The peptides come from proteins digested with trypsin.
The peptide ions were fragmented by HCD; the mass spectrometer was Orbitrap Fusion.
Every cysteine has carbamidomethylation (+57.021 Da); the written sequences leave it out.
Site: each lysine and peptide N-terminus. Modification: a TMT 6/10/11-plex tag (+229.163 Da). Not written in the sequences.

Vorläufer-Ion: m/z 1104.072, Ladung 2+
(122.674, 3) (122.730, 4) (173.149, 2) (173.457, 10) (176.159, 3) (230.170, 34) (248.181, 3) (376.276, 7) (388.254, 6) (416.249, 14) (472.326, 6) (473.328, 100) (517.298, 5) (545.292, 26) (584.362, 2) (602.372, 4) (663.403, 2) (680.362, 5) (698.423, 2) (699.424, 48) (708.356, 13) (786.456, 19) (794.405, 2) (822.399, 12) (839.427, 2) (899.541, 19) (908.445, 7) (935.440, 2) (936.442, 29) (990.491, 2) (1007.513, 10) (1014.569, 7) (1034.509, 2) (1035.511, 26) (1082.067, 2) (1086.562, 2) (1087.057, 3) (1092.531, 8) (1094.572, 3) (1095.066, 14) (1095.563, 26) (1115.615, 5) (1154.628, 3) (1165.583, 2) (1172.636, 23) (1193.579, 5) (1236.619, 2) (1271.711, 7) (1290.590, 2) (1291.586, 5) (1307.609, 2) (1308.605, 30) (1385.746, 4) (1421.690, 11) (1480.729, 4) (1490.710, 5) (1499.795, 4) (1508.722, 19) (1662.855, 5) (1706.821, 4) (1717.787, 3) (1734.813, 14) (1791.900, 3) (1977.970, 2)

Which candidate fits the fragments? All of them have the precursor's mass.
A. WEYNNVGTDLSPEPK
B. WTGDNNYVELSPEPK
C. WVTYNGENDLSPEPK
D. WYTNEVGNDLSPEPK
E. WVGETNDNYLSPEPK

WEYNNVGTDLSPEPK, listed as A. b and y ions matched in the spectrum: 26 for A, 13 for B, 14 for C, 16 for D and 12 for E.

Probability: 99%
Annotated peaks: cleaved tag 230.170, y1 376.276, a1 388.254, b1 416.249, y2 473.328, a2 517.298, b2 545.292, y3-H2O 584.362, y3 602.372, a3 680.362, y4 699.424, b3 708.356, y5 786.456, a4 794.405, b4 822.399, y6 899.541, a5 908.445, b5 936.442, a6 1007.513, y7 1014.569, b6 1035.511, b7 1092.531, precursor-H2O²⁺ 1095.066, precursor-NH3²⁺ 1095.563, y8 1115.615, y9-H2O 1154.628, a8 1165.583, y9 1172.636, b8 1193.579, y10 1271.711, b9-H2O 1290.590, b9-NH3 1291.586, b9 1308.605, y11 1385.746, b10 1421.690, a11 1480.729, b11-H2O 1490.710, y12 1499.795, b11 1508.722, y13 1662.855, a13 1706.821, b13-NH3 1717.787, b13 1734.813, y14 1791.900